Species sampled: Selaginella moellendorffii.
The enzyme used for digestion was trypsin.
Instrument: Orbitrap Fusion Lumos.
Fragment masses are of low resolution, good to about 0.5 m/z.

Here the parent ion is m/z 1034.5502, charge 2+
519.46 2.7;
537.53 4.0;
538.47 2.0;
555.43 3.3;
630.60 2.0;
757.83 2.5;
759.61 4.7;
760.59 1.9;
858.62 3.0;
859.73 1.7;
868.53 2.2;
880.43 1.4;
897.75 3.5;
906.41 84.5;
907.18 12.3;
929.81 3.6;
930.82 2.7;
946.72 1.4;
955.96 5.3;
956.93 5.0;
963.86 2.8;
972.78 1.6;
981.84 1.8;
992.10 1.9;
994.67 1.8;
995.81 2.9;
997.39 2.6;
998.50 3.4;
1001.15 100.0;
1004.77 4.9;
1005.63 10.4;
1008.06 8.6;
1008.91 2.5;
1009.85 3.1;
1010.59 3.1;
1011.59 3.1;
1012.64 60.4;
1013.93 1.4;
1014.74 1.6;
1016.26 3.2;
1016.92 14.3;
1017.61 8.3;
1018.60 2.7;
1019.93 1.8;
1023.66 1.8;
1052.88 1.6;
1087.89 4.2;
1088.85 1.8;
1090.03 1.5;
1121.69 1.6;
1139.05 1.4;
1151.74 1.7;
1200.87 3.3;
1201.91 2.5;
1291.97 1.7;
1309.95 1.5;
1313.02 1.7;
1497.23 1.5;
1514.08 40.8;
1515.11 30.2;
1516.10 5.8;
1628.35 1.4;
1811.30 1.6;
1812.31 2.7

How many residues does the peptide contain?
Residue count: 21.

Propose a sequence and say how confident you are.
GTVPSLPSELSAAVEALNANK
Assignment confidence: high
Alternative assignments: -

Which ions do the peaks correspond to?
630.60: y6, 759.61: y7, 858.62: y8, 929.81: y9, 1087.89: y11, 1200.87: y12, 1514.08: y15, 757.83: y15++, 906.41: y18++, 955.96: y19++, 555.43: b6, 868.53: b9, 1309.95: b14, 997.39: y20-H2O++, 537.53: b6-H2O, 963.86: b10-H2O, 760.59: y7 13C, 859.73: y8 13C, 930.82: y9 13C, 1088.85: y11 13C, 1201.91: y12 13C, 1515.11: y15 13C